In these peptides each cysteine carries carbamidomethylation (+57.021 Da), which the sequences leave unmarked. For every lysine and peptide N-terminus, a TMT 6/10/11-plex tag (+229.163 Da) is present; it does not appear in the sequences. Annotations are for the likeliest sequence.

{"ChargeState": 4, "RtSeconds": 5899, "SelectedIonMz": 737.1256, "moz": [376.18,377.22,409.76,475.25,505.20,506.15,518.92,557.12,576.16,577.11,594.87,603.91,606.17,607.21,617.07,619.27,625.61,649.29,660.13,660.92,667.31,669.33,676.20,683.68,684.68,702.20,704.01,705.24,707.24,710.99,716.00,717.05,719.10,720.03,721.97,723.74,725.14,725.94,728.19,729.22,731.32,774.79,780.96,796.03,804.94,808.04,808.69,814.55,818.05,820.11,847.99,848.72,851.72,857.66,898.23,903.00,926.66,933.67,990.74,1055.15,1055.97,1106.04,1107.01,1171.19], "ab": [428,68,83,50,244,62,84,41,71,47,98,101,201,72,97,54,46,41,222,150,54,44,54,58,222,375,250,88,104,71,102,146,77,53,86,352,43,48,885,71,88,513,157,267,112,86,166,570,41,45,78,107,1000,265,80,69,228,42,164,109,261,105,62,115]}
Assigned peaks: 376.18 -> y1 +K, 505.20 -> y2 +E, 606.17 -> y3 +T, 804.94 -> y11++, 707.24 -> b4, 669.33 -> b10++, 848.72 -> b13++ +EQT, 926.66 -> b14++ +R, 1055.97 -> b16++ +EE, 1106.04 -> b17++ +T, 731.32 -> y10-H2O++, 796.03 -> y11-H2O++, 576.16 -> b3-H2O, 377.22 -> y1 M+1, 506.15 -> y2 M+1, 607.21 -> y3 M+1
Rank 1: CFGLIESSTLEQTREETETEK, 99%
Chemical formula: C119[13C]8H207N29[15N]2O46S
Calculated monoisotopic mass: 2944.4741 Da
Precursor error: -0.3 ppm
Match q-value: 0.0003
Precursor neutral mass: 2944.473 Da
Order taken from the database: C1-L4, I5-L10, E11-T13

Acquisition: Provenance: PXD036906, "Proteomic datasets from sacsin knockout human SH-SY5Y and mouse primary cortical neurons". The sample under study is from Mus musculus. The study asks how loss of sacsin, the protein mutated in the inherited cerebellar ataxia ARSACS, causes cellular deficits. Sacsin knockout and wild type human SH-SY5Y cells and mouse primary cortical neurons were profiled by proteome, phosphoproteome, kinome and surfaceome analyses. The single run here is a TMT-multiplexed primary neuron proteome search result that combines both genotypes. Peptides were generated by digestion with trypsin. MS/MS fragmentation: CID. Expect fragment mass errors of up to 0.5 m/z.